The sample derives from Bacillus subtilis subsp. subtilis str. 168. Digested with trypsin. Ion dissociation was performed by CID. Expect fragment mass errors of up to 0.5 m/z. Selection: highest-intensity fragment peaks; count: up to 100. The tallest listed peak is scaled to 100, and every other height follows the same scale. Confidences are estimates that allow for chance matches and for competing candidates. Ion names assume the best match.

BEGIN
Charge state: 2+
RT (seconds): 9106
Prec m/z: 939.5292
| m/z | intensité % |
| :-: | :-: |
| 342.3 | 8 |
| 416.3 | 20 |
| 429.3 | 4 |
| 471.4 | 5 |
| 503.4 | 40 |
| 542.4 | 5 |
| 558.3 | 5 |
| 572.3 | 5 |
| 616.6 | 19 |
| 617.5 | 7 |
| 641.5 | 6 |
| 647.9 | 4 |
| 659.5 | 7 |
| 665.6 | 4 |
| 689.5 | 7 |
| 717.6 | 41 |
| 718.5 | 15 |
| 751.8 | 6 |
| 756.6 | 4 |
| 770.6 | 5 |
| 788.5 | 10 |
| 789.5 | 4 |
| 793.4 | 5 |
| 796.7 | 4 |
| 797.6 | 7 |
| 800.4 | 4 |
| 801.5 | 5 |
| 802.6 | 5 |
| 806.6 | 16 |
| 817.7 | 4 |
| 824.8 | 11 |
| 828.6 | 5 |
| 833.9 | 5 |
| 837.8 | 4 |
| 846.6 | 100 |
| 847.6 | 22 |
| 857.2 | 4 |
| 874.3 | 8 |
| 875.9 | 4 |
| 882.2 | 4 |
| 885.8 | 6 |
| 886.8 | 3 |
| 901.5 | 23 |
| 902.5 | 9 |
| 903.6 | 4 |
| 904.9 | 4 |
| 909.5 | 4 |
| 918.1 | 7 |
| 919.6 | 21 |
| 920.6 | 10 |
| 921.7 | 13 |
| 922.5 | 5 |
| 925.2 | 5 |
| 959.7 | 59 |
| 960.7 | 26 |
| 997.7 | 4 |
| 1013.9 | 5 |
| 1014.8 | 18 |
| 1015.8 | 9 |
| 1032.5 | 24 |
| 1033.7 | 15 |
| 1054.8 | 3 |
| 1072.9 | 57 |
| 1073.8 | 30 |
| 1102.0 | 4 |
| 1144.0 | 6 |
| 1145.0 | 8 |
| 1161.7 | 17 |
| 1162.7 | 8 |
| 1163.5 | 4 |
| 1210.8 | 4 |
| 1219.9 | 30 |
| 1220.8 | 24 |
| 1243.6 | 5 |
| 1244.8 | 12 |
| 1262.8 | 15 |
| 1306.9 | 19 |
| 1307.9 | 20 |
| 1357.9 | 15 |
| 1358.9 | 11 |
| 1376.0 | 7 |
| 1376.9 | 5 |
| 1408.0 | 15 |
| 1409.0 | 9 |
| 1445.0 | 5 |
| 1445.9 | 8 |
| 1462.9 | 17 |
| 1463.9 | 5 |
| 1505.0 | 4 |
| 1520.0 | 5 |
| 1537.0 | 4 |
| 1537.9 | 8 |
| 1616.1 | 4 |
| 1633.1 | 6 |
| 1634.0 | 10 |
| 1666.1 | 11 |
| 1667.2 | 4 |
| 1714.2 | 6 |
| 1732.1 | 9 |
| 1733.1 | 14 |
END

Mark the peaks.
m/z 416.3: y4
m/z 503.4: y5 +S
m/z 616.6: y6 +L
m/z 717.6: y7 +T
m/z 846.6: y8 +E
m/z 959.7: y9 +I
m/z 1072.9: y10 +L
m/z 1219.9: y11 +F
m/z 1306.9: y12 +S
m/z 1408.0: y13 +T
m/z 1537.0: y14 +E
m/z 1666.1: y15 +E
m/z 471.4: b4
m/z 659.5: b6 +TS
m/z 806.6: b7 +F
m/z 919.6: b8 +L
m/z 1161.7: b10 +IE
m/z 1262.8: b11 +T
m/z 1376.0: b12 +L
m/z 1462.9: b13 +S
m/z 1633.1: b15 +GL
m/z 1732.1: b16 +V
m/z 828.6: y8-H2O
m/z 1054.8: y10-H2O
m/z 824.8: y15-H2O++
m/z 641.5: b6-H2O
m/z 788.5: b7-H2O
m/z 901.5: b8-H2O
m/z 1244.8: b11-H2O
m/z 1445.0: b13-H2O
m/z 1714.2: b16-H2O
m/z 617.5: y6 M+1
m/z 718.5: y7 M+1
m/z 789.5: b7-H2O M+1
m/z 847.6: y8 M+1
m/z 902.5: b8-H2O M+1
m/z 920.6: b8 M+1
m/z 960.7: y9 M+1
m/z 1073.8: y10 M+1
m/z 1162.7: b10 M+1
m/z 1220.8: y11 M+1
m/z 1376.9: b12 M+1
m/z 1409.0: y13 M+1
m/z 1463.9: b13 M+1
m/z 1667.2: y15 M+1

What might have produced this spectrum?
1. LVEETSFLIETLSGLVK, probability 0.99

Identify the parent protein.
Diaminopimelate epimerase (dapF, O32114), residues 92 to 108.

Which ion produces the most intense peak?
What appears at m/z 846.6 is y8, namely the last 8 residues (ETLSGLVK), charge 1+.